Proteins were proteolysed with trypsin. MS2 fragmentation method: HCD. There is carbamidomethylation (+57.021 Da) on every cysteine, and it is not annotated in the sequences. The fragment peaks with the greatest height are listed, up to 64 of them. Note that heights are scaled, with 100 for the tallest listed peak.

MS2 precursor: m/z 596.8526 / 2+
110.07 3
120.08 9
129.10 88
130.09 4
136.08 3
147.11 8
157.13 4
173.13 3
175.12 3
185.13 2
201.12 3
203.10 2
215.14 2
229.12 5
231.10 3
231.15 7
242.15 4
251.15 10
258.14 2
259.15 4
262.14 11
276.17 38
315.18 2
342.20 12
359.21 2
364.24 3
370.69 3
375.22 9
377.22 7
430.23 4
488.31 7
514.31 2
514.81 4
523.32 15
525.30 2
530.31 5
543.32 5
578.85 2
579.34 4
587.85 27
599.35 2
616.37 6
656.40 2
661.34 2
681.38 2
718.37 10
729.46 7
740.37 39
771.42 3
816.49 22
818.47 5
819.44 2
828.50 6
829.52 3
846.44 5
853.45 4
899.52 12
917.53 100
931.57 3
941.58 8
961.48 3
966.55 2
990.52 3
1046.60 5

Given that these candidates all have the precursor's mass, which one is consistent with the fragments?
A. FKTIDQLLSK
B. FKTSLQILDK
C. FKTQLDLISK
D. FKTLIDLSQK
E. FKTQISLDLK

Candidate B. For the b and y ions, the match counts are 7 for A, 13 for B, 7 for C, 7 for D and 10 for E.

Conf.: 99%
Annotation: 147.11 = y1 +K, 262.14 = y2 +D, 375.22 = y3 +L, 488.31 = y4 +I, 616.37 = y5 +Q, 729.46 = y6 +L, 816.49 = y7 +S, 917.53 = y8 +T, 523.32 = y9^2 +K, 276.17 = b2 +FK, 377.22 = b3 +T, 931.57 = b8, 1046.60 = b9 +D, 129.10 = y1-H2O, 130.09 = y1-NH3, 599.35 = y5-NH3, 899.52 = y8-H2O, 514.31 = y9-H2O^2, 514.81 = y9-NH3^2, 259.15 = b2-NH3, 359.21 = b3-H2O, 587.85 = precursor-H2O^2, 173.13 = int(SL-CO), 201.12 = int(SL), 229.12 = int(LD), 242.15 = int(LQ), 342.20 = int(ILD), 430.23 = int(TSLQ), 120.08 = imm(F)